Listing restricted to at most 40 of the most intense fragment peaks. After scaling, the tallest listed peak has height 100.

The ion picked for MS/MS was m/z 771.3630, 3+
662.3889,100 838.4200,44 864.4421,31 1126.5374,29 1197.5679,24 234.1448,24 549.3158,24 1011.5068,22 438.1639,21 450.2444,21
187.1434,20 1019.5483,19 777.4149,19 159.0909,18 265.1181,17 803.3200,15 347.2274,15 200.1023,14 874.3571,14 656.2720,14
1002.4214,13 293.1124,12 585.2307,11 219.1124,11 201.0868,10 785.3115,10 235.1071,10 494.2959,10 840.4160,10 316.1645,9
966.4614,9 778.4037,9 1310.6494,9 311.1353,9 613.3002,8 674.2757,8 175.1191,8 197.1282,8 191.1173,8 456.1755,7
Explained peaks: 662.39 y6, 864.44 y8, 1126.54 y10, 1197.57 y11, 234.14 y2, 1011.51 y9, 438.16 b3-18, 777.41 y7, 265.12 a2, 803.32 b6, 347.23 y3, 200.10 internal-AQ, 874.36 b7, 656.27 b5-18, 1002.42 b8, 293.11 b2, 585.23 b4-18, 219.11 internal-FA, 201.09 internal-AE, 785.31 b6-18, 235.11 internal-FS, 494.30 y4, 316.16 internal-PAF, 1310.65 y12, 311.14 internal-YF, 674.28 b5, 191.12 internal-FA-28, 456.18 b3
Candidate: EYYFAEAQIADFSDPAFISK - confident, 99%
Modified residues: none
Molecular formula: C109H150N22O34
Calculated monoisotopic mass: 2311.0685 Da
Error: -0.6 ppm
Bond coverage: 15 of 19
Species: Homo sapiens
Neutral mass: 2311.067 Da
Stretches of unproven order: E1-Y2, F4-A5, P15-A16, S19-K20

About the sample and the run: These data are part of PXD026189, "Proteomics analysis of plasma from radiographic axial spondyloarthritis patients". Species of origin: Homo sapiens. Protein digestion was performed with trypsin. Instrument used: Q Exactive HF.